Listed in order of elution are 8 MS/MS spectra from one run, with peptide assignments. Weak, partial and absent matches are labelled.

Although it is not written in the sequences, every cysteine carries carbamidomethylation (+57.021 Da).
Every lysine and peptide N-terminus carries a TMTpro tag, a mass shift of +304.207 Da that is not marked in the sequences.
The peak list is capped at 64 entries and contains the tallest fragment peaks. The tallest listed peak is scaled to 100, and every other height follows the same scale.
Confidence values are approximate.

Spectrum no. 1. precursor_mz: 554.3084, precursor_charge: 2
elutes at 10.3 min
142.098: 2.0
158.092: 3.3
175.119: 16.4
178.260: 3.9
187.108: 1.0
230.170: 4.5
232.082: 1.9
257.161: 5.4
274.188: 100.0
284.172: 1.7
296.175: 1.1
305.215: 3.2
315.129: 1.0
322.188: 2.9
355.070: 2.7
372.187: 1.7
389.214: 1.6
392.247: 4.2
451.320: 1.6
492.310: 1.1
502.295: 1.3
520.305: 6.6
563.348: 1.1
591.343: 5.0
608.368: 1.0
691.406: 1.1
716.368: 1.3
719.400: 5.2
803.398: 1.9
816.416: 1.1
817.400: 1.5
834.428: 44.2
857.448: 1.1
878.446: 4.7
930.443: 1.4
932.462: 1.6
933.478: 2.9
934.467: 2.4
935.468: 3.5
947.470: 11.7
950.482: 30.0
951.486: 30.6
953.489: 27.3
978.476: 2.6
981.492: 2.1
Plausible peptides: no confident match
Measured neutral mass: 1106.602 Da

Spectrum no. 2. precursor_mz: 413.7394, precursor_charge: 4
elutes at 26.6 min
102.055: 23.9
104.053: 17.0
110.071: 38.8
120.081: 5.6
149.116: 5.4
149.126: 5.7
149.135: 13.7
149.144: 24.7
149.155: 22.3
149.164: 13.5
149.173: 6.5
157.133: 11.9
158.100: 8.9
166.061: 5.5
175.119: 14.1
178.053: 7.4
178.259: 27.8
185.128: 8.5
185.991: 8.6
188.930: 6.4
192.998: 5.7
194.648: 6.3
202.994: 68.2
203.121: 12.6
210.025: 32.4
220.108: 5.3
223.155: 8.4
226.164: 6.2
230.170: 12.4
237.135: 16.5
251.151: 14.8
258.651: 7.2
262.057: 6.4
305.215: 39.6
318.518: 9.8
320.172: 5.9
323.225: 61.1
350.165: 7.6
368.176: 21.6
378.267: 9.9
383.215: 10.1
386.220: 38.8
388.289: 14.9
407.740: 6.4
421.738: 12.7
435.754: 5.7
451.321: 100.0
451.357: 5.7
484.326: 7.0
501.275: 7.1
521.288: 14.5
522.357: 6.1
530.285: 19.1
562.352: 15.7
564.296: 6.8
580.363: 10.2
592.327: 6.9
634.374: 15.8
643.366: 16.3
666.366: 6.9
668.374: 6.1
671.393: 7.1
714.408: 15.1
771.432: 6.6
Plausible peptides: no confident match
Measured neutral mass: 1650.928 Da

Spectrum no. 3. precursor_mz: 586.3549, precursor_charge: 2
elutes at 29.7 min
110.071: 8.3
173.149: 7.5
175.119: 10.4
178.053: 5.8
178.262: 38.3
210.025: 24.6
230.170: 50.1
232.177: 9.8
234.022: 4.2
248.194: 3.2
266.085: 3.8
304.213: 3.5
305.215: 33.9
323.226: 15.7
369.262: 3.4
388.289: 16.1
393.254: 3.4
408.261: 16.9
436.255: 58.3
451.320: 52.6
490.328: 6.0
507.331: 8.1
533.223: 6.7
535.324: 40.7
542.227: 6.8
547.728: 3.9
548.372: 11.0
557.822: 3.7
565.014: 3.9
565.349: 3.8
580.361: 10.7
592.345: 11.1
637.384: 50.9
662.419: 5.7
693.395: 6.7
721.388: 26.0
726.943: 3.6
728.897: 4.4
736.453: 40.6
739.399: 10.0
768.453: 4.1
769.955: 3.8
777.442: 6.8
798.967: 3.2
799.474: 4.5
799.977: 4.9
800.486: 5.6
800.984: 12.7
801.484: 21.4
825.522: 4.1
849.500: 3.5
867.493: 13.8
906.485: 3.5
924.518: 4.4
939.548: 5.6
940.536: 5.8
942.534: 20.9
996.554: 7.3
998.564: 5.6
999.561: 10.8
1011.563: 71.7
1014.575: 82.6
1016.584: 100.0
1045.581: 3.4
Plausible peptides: no confident match
Measured neutral mass: 1170.695 Da

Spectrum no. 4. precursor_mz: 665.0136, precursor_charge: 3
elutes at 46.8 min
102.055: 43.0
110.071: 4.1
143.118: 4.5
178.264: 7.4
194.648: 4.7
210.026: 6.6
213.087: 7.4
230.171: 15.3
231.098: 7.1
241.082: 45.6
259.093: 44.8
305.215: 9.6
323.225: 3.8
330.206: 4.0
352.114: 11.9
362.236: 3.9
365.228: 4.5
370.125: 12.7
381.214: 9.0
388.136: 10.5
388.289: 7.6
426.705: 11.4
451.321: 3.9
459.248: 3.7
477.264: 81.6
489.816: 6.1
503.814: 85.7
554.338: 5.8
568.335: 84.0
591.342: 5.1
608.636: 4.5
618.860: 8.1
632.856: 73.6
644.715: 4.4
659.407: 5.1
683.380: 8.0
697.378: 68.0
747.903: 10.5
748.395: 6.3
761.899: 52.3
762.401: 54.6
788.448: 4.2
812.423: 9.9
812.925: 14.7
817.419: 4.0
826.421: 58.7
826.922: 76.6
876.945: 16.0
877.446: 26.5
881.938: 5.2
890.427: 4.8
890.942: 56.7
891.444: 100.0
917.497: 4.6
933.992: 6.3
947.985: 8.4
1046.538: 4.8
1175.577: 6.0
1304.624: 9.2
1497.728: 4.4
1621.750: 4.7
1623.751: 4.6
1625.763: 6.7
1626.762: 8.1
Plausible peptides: unassigned
Measured neutral mass: 1992.019 Da

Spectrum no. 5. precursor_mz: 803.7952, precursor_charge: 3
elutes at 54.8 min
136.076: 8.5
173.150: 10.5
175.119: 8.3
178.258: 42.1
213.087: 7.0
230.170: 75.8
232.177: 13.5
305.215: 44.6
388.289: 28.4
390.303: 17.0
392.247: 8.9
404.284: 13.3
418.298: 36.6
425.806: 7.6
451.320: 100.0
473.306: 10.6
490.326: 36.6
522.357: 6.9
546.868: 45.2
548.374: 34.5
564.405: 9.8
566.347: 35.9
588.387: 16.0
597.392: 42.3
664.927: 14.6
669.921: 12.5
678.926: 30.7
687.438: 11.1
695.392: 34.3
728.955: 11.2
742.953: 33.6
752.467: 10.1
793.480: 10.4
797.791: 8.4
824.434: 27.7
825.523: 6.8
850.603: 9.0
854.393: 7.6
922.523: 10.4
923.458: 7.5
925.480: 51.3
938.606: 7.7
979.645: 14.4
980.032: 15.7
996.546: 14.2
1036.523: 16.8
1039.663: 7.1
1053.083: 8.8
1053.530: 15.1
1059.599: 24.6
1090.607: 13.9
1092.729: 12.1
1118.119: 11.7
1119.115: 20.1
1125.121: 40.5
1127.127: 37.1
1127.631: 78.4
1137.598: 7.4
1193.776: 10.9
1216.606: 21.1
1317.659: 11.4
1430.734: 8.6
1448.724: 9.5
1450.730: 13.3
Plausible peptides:
1) IKELTYQTEEDK	high
Intensity explained: 53%; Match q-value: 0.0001; Organism: Mus musculus; Measured neutral mass: 2408.364 Da
Peak assignments:
136.076: 8.5 (immonium Y)
173.150: 10.5 (?)
175.119: 8.3 (?)
178.258: 42.1 (?)
213.087: 7.0 (?)
230.170: 75.8 (?)
232.177: 13.5 (?)
305.215: 44.6 (cleaved tag)
388.289: 28.4 (?)
390.303: 17.0 (a1)
392.247: 8.9 (?)
404.284: 13.3 (?)
418.298: 36.6 (b1)
425.806: 7.6 (b2++)
451.320: 100.0 (y1)
473.306: 10.6 (?)
490.326: 36.6 (b3++)
522.357: 6.9 (?)
546.868: 45.2 (b4++)
548.374: 34.5 (?)
564.405: 9.8 (?)
566.347: 35.9 (y2)
588.387: 16.0 (b5-H2O++)
597.392: 42.3 (b5++)
664.927: 14.6 (?)
669.921: 12.5 (b6-H2O++)
678.926: 30.7 (b6++)
687.438: 11.1 (?)
695.392: 34.3 (y3)
728.955: 11.2 (?)
742.953: 33.6 (b7++)
752.467: 10.1 (?)
793.480: 10.4 (b8++)
797.791: 8.4 (p-H2O+++)
824.434: 27.7 (y4)
825.523: 6.8 (?)
850.603: 9.0 (b2)
854.393: 7.6 (?)
922.523: 10.4 (b10++)
923.458: 7.5 (?)
925.480: 51.3 (y5)
938.606: 7.7 (?)
979.645: 14.4 (b3)
980.032: 15.7 (b11++)
996.546: 14.2 (y11++)
1036.523: 16.8 (?)
1039.663: 7.1 (?)
1053.083: 8.8 (?)
1053.530: 15.1 (?)
1059.599: 24.6 (?)
1090.607: 13.9 (?)
1092.729: 12.1 (b4)
1118.119: 11.7 (?)
1119.115: 20.1 (?)
1125.121: 40.5 (?)
1127.127: 37.1 (?)
1127.631: 78.4 (?)
1137.598: 7.4 (?)
1193.776: 10.9 (b5)
1216.606: 21.1 (y7)
1317.659: 11.4 (y8)
1430.734: 8.6 (y9)
1448.724: 9.5 (?)
1450.730: 13.3 (?)

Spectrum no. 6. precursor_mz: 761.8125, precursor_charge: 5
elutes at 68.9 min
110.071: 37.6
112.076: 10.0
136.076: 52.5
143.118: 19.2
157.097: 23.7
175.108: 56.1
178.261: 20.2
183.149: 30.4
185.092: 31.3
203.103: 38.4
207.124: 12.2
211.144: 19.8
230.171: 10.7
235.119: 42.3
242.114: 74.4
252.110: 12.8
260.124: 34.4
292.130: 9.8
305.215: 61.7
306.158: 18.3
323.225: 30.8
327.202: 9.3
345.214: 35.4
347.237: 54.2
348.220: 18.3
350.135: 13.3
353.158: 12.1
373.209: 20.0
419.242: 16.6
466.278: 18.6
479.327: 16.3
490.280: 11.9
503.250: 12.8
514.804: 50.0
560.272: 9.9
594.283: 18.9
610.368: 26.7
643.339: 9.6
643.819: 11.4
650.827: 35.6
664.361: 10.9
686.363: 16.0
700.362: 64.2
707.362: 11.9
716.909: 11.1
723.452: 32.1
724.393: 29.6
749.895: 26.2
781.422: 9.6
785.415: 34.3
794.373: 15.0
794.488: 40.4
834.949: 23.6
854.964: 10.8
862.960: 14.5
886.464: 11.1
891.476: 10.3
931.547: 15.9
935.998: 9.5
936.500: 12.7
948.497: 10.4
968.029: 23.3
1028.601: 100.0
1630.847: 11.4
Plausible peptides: no reliable match
Measured neutral mass: 3804.026 Da

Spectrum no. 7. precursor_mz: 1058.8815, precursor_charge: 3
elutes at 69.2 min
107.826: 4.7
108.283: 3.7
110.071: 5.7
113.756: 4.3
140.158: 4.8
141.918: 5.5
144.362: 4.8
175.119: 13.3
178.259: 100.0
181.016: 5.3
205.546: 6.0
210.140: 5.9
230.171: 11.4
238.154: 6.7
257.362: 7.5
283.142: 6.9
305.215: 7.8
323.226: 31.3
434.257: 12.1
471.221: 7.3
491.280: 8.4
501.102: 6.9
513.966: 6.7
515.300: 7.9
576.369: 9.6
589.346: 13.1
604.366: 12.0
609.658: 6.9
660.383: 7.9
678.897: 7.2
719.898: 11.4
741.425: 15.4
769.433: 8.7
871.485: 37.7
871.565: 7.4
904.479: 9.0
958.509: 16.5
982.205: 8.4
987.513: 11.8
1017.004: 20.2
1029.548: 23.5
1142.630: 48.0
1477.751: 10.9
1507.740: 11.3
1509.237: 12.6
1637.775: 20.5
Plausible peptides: not identified
Measured neutral mass: 3173.623 Da

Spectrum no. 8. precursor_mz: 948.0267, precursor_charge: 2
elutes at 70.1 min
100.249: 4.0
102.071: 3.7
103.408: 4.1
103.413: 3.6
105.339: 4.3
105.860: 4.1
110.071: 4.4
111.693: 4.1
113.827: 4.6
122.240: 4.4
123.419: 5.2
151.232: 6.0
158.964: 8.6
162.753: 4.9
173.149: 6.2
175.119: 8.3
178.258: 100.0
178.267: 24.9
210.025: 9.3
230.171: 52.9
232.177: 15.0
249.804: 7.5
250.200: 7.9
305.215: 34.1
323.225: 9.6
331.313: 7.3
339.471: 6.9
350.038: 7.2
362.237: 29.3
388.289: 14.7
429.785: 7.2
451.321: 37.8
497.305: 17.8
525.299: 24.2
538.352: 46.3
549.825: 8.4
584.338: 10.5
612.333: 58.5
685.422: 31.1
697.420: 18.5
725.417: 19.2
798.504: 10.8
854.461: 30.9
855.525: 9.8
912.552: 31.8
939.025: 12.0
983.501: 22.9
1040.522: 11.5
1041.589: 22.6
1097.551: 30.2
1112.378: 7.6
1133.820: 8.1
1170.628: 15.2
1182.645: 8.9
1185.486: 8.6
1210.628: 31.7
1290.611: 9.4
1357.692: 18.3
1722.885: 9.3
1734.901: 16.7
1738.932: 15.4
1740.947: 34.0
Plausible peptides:
1) GYSIEEGGLFSK	high
Intensity explained: 55%; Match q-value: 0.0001; Measured neutral mass: 1894.039 Da
Peak assignments:
100.249: 4.0 (?)
102.071: 3.7 (?)
103.408: 4.1 (?)
103.413: 3.6 (?)
105.339: 4.3 (?)
105.860: 4.1 (?)
110.071: 4.4 (?)
111.693: 4.1 (?)
113.827: 4.6 (?)
122.240: 4.4 (?)
123.419: 5.2 (?)
151.232: 6.0 (?)
158.964: 8.6 (?)
162.753: 4.9 (?)
173.149: 6.2 (?)
175.119: 8.3 (?)
178.258: 100.0 (?)
178.267: 24.9 (?)
210.025: 9.3 (?)
230.171: 52.9 (?)
232.177: 15.0 (?)
249.804: 7.5 (?)
250.200: 7.9 (?)
305.215: 34.1 (cleaved tag)
323.225: 9.6 (?)
331.313: 7.3 (?)
339.471: 6.9 (?)
350.038: 7.2 (?)
362.237: 29.3 (b1)
388.289: 14.7 (?)
429.785: 7.2 (?)
451.321: 37.8 (y1)
497.305: 17.8 (a2)
525.299: 24.2 (b2)
538.352: 46.3 (y2)
549.825: 8.4 (?)
584.338: 10.5 (a3)
612.333: 58.5 (b3)
685.422: 31.1 (y3)
697.420: 18.5 (a4)
725.417: 19.2 (b4)
798.504: 10.8 (y4)
854.461: 30.9 (b5)
855.525: 9.8 (y5)
912.552: 31.8 (y6)
939.025: 12.0 (p-H2O++)
983.501: 22.9 (b6)
1040.522: 11.5 (b7)
1041.589: 22.6 (y7)
1097.551: 30.2 (b8)
1112.378: 7.6 (?)
1133.820: 8.1 (?)
1170.628: 15.2 (y8)
1182.645: 8.9 (?)
1185.486: 8.6 (?)
1210.628: 31.7 (b9)
1290.611: 9.4 (?)
1357.692: 18.3 (b10)
1722.885: 9.3 (?)
1734.901: 16.7 (?)
1738.932: 15.4 (?)
1740.947: 34.0 (?)

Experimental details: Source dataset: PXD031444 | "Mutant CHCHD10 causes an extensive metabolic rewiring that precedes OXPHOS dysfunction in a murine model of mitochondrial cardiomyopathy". Taxonomy: Mus musculus. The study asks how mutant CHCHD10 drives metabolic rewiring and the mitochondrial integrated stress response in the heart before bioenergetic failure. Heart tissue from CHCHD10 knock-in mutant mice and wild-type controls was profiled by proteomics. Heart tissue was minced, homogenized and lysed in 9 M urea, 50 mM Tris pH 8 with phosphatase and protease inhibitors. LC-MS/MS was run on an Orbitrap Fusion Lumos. Digestion: trypsin. For these measurements the instrument was Orbitrap Fusion Lumos and fragmentation was done by HCD.